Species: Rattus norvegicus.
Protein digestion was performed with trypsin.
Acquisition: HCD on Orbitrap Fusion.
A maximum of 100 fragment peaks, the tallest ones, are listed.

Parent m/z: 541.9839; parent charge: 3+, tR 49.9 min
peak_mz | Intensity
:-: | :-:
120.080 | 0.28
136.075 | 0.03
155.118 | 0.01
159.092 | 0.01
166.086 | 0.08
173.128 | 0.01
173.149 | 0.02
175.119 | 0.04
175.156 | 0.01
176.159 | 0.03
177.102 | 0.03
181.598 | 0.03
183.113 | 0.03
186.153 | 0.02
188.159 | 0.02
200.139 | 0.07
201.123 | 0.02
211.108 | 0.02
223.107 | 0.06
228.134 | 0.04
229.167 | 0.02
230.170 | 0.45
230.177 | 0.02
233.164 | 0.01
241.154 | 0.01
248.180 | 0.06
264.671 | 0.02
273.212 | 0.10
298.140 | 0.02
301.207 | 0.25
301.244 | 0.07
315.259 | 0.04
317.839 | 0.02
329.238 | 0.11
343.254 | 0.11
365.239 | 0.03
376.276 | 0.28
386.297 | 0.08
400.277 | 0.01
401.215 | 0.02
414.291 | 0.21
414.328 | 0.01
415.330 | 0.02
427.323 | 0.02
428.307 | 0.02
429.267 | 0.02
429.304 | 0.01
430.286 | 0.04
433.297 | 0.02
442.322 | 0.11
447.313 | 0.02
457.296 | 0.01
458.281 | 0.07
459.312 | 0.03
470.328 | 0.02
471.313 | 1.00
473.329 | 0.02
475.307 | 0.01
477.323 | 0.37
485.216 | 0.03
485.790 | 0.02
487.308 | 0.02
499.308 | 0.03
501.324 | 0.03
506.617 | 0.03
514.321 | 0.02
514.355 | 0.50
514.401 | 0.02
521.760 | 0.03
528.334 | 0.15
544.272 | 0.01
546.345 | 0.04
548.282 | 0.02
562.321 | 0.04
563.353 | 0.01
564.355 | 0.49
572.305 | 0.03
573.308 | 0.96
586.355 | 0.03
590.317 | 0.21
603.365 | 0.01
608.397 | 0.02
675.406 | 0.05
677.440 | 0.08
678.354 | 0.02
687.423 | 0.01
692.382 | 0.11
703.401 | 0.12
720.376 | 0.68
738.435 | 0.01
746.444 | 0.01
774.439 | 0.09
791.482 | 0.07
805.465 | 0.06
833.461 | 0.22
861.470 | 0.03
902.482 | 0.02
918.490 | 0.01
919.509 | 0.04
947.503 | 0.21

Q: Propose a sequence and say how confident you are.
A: (+229.16)-VEDFLNLSTK(+229.16)
Certainty: almost certain, 99%

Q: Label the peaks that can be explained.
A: imm(F) 120.080, LS-CO internal 173.128, LS-H2O internal 183.113, LN-CO internal 200.139, LS internal 201.123, LN internal 228.134, intact tag 230.170, a1 301.244, b1 329.238, y1 376.276, a2 430.286, b2 458.281, y2-H2O 459.312, y2 477.323, y3-H2O 546.345, y3 564.355, b3 573.308, y4 677.440, a4 692.382, b4 720.376, y5 791.482, a5 805.465, b5 833.461, a6 919.509, b6 947.503

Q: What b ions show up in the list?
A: b1, b2, b3, b4, b5 and b6.

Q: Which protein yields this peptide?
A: EEF1A lysine methyltransferase 2 (Eef1akmt2, A0A8I5ZLB6), residues 161 to 170.

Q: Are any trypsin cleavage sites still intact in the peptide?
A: No, none.